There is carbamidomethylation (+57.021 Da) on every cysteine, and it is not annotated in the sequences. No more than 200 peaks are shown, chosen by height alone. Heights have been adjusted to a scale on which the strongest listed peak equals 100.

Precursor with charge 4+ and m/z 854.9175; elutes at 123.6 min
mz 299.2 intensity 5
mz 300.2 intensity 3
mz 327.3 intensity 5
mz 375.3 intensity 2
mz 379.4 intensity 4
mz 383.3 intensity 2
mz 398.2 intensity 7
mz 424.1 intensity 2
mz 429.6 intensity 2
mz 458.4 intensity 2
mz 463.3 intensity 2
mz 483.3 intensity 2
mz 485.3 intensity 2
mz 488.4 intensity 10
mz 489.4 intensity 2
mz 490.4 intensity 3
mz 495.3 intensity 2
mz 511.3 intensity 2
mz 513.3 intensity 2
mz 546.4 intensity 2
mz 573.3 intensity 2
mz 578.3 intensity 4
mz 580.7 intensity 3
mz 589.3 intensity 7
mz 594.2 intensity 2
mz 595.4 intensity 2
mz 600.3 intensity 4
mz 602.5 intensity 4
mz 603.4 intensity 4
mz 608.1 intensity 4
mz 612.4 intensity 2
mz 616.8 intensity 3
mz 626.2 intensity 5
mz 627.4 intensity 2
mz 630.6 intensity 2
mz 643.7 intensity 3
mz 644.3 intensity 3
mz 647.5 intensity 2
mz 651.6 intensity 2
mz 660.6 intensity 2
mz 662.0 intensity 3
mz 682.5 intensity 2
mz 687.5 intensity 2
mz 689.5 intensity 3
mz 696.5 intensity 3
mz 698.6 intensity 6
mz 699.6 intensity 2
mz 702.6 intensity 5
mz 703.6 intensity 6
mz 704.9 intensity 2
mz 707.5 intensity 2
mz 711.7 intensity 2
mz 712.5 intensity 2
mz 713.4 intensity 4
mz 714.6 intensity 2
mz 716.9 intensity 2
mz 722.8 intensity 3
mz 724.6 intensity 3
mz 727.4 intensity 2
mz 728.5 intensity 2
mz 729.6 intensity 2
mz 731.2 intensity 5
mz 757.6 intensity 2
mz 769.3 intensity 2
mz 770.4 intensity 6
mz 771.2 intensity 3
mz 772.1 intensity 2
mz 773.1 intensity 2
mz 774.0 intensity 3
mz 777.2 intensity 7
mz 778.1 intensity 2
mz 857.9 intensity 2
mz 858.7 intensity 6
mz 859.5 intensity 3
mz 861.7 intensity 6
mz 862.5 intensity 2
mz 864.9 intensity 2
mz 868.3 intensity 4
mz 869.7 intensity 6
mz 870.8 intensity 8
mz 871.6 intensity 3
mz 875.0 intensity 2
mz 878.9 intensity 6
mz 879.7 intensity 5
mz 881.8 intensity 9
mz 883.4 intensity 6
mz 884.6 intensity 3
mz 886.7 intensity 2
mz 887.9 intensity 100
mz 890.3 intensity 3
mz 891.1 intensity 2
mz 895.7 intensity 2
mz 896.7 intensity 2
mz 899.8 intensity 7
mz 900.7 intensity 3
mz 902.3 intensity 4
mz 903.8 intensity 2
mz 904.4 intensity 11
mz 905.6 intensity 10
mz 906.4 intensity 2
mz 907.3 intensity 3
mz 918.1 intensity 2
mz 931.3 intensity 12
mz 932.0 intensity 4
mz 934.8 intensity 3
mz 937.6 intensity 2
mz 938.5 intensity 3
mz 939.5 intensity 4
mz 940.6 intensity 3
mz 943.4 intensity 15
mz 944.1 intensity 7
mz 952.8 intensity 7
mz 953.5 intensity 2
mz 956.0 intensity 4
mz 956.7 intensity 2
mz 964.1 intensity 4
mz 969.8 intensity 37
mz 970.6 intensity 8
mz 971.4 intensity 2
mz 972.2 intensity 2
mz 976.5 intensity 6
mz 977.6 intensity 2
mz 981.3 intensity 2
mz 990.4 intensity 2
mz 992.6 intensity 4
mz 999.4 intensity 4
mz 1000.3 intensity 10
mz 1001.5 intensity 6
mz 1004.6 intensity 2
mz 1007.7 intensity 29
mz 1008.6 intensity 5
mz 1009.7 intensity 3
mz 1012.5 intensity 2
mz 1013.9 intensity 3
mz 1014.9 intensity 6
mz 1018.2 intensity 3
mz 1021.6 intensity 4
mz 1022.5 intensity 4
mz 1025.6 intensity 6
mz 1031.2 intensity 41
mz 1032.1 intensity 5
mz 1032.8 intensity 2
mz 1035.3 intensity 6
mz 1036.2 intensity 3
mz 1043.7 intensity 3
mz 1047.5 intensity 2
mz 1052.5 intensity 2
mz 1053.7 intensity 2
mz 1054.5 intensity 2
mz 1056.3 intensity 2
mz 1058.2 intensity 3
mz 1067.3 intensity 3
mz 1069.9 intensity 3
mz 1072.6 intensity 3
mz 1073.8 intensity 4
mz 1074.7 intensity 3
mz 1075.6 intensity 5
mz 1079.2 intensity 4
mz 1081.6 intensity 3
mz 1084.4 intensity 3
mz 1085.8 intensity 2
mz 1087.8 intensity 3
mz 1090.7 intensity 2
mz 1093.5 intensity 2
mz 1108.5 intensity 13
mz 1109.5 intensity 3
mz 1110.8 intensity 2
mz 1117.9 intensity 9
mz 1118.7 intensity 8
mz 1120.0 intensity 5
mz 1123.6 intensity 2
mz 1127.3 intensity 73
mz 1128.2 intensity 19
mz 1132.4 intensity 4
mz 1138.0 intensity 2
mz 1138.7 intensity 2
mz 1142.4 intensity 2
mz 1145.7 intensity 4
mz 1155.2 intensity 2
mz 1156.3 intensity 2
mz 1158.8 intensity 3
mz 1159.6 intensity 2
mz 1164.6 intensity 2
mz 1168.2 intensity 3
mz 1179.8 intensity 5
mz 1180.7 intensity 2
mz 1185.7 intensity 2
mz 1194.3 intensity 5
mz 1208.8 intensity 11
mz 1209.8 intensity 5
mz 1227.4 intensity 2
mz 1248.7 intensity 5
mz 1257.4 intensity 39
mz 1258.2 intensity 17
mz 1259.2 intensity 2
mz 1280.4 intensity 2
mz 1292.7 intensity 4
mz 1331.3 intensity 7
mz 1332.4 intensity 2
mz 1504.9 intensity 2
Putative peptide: YYALDMFPYPSASGLHVGHMASYTPGDIISR
ID confidence: 0.90
Modifications: none
Monoisotopic mass: 3415.6006 Da
Matched intensity: 35%
Cleavages seen: 10 of 30
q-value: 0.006
Protein match: Leucine--tRNA ligase (leuS, Q6MQU3)
Residues whose order the peaks leave open: M6-F7, P10-A21, Y23-D27, I28-R31
Fragment matches: y4 (488.4), y9 (1021.6), y10 +S (1108.5), y22²⁺ (1127.3), y23²⁺ +Y (1208.8), y24²⁺ +P (1257.4), y26³⁺ +MF (931.3), y27³⁺ +D (969.8), y29³⁺ +AL (1031.2), b3 +YYA (398.2), b5 +LD (626.2), b7 +MF (904.4), b9 +PY (1164.6), y25³⁺ or b24³⁺ (887.9), y4+i (489.4), b5+i (627.4), y10+i (1109.5)

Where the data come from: Experimental condition: organism: Bdellovibrio bacteriovorus; material: cells; extract: sucrose gradient top fraction (soluble cytosolic proteins); method: LTQ Orbitrap Velos, CID, 120 min stepped gradient. Protein digestion was performed with trypsin. Fragmentation mode: CID. Fragment masses are of low resolution, good to about 0.5 m/z.